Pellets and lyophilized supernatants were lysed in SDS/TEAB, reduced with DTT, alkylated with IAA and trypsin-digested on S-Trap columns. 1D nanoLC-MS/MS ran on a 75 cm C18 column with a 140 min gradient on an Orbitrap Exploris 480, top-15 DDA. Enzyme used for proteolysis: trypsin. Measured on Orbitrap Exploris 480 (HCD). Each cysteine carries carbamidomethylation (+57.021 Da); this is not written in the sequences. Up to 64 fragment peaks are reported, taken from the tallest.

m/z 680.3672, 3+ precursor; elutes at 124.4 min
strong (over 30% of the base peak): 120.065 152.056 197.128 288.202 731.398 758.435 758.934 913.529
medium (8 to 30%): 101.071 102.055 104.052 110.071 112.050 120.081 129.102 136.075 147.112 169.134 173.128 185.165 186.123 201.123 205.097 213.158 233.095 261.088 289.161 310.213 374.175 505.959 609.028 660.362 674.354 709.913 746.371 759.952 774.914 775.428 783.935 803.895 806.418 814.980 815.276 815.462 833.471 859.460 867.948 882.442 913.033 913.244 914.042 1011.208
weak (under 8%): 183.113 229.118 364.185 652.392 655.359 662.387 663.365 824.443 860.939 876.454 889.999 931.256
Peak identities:
288.20: y2 +LR
660.36: y6
731.40: y7 +A
859.46: y8 +Q
783.94: y14^2
833.47: y15^2 +V
890.00: y16^2 +I
261.09: b2 +ME
374.18: b3 +I
824.44: b7
775.43: b14^2
876.45: b16^2 +SD
774.91: y14-18^2
806.42: b7-18
867.95: b16-17^2
233.10: a2
674.35: parent-18^3
101.07: imm(Q)
102.06: imm(E)
104.05: imm(M)
110.07: imm(H)
Leading candidate: MEIVHTIKDLQAGLSDLR, 99%
Monoisotopic mass: 2038.0881 Da | Precursor mass error: -4.1 ppm | Bond coverage: 9 of 17 | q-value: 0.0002 | Protein: Pantothenate synthetase (panC, A0A412P6Q1) | Location: 1-18 | Species: Bacteroides intestinalis | Neutral mass: 2038.080 Da